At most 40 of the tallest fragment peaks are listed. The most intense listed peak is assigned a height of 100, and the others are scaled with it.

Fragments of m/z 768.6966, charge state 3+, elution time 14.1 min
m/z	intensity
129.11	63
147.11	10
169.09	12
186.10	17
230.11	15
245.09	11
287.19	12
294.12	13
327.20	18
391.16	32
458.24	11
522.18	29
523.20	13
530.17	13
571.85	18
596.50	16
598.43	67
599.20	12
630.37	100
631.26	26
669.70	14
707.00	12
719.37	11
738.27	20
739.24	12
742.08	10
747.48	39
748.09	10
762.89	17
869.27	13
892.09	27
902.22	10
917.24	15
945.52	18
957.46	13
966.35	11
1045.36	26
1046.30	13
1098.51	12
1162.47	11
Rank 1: ANTKDEEEKPPVVETDMPM(ox)K
Confidence: 0.98
Modifications: oxidation on M19
Error: +0.8 ppm
Matched intensity: 64%
Bond coverage: 14 of 19
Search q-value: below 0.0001
Measured neutral mass: 2303.068 Da
Residues the ladder does not order: A1-N2, P11-V12, T15-D16
Ions assigned:
129.11	63	y1-18
147.11	10	y1
169.09	12	none
186.10	17	b2
230.11	15	none
245.09	11	none
287.19	12	b3
294.12	13	y2
327.20	18	none
391.16	32	y3
458.24	11	none
522.18	29	y4
523.20	13	none
530.17	13	b5
571.85	18	b10^2
596.50	16	none
598.43	67	none
599.20	12	none
630.37	100	y11^2
631.26	26	none
669.70	14	b12^2
707.00	12	y18^3
719.37	11	b13^2
738.27	20	y6
739.24	12	y6 13C
742.08	10	none
747.48	39	none
748.09	10	none
762.89	17	precursor-18^3
869.27	13	none
892.09	27	b16^2
902.22	10	none
917.24	15	b8
945.52	18	y16^2
957.46	13	b17^2
966.35	11	y8
1045.36	26	b9
1046.30	13	b9 13C
1098.51	12	none
1162.47	11	y10

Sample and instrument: Species in the dataset: Drosophila melanogaster and Homo sapiens. Sample conditions: strain: S2. Peptides were generated by digestion with trypsin. Instrument: Orbitrap Fusion. Fragment masses are of low resolution, good to about 0.5 m/z.